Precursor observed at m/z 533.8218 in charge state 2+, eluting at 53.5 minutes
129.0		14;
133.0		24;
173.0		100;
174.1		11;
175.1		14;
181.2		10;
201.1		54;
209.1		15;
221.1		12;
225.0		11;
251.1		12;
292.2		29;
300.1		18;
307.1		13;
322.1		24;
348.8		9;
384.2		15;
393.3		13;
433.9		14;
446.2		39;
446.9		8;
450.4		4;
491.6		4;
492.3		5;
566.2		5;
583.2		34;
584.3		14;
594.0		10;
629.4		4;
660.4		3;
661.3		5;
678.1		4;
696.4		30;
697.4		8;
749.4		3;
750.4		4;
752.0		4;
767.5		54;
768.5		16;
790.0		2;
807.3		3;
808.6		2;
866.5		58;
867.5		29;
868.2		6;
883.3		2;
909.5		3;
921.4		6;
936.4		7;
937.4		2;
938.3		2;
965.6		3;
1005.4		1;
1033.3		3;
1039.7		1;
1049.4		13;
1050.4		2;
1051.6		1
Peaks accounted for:
a2 173.0
y8 866.5
y7 767.5
b2 201.1
y4 446.2
y5 583.2
y6 696.4
y8 iso1 867.5
y5^2 292.2
b3 300.1
y7 iso1 768.5
y7^2 384.2
y1 175.1
y8^2 433.9
y5 iso1 584.3
y6^2 348.8
y6 iso1 697.4
y7-17 750.4
y7-18 749.4
y9 965.6
Best match: TVVALHALSR (high, 99%)
Mods: none; Monoisotopic mass: 1065.6295 Da; Precursor error: -0.4 ppm; Matched intensity: 67%; Backbone bonds with an ion: 7 of 9; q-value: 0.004; Protein match: Alpha-2-macroglobulin (A2M, Q7SIH1); Protein positions: 1291-1300; Protein's organism: Bos taurus; Neutral mass: 1065.629 Da; Order taken from the database: A7-S9

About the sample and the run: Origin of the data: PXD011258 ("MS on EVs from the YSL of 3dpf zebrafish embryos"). Species sampled: Danio rerio. The peptides result from digestion with trypsin. Instrument: LTQ Orbitrap, HCD. The fragment scans are low resolution (about ±0.5 m/z).